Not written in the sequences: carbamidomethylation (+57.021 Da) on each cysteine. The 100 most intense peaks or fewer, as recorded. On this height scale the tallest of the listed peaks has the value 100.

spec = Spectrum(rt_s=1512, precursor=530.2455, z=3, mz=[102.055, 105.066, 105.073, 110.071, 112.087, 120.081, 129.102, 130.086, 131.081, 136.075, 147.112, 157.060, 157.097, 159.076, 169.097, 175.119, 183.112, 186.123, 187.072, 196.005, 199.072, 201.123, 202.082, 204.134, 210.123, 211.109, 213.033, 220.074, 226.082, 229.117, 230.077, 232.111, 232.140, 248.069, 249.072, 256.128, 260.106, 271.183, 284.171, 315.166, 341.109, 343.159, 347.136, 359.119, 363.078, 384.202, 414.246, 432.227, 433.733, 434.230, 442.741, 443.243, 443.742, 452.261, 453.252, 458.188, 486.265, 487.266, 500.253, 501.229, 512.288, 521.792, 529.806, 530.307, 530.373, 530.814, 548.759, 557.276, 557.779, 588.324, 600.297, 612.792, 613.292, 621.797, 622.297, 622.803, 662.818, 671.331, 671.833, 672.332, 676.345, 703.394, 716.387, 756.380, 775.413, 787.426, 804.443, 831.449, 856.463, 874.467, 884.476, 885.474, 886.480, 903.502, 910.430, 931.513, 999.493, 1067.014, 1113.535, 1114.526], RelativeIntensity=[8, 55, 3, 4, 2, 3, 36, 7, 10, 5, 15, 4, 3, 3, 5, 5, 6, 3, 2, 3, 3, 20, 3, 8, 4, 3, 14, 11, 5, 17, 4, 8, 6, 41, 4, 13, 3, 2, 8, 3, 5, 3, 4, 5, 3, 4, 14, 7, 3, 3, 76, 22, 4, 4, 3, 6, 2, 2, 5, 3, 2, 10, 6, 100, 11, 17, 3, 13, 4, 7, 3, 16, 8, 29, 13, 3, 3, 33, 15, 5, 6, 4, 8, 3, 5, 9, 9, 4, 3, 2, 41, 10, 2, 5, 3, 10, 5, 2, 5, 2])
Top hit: SCVENDPAQRPGMK, probability 98%
Formula: C63H105N21O23S2; Error: +0.8 ppm; Explained intensity: 57%; Bond coverage: 11 of 13; Source protein: Uncharacterized protein (AXG93_4876s1090, A0A176WC36); Protein's organism: Marchantia polymorpha; Neutral mass: 1587.715 Da
Annotation: 102.055 -> Imm-E, 112.087 -> Imm-R-NH3, 129.102 -> y1-H2O, 130.086 -> y1-NH3, 147.112 -> y1, 169.097 -> int PA, 201.123 -> int VE-CO, 202.082 -> int ND-CO, 211.109 -> int VE-H2O, 220.074 -> a2, 229.117 -> int VE, 230.077 -> int ND, 232.111 -> int CV-CO, 248.069 -> b2, 249.072 -> b2 M+1, 260.106 -> int CV, 341.109 -> int END-H2O, 343.159 -> int VEN, 347.136 -> b3, 359.119 -> int END, 432.227 -> y4, 442.741 -> y8++, 443.243 -> y8++ M+1, 443.742 -> y8++ M+2, 453.252 -> int PAQR, 458.188 -> int VEND, 500.253 -> y9++, 501.229 -> y13+++, 548.759 -> y10-NH3++, 557.276 -> y10++, 557.779 -> y10++ M+1, 588.324 -> y5, 612.792 -> y11-H2O++, 613.292 -> y11-H2O++ M+1, 621.797 -> y11++, 622.297 -> y11++ M+1, 622.803 -> y11++ M+2, 662.818 -> y12-NH3++, 671.331 -> y12++, 671.833 -> y12++ M+1, 672.332 -> y12++ M+2, 716.387 -> y6, 787.426 -> y7, 884.476 -> y8, 885.474 -> y8 M+1, 886.480 -> y8 M+2, 999.493 -> y9, 1113.535 -> y10

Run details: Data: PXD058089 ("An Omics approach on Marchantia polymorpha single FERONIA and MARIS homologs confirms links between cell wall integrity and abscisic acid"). The sample is from Marchantia polymorpha. The protease used was trypsin. Note that the data were acquired on Q Exactive Plus with HCD fragmentation.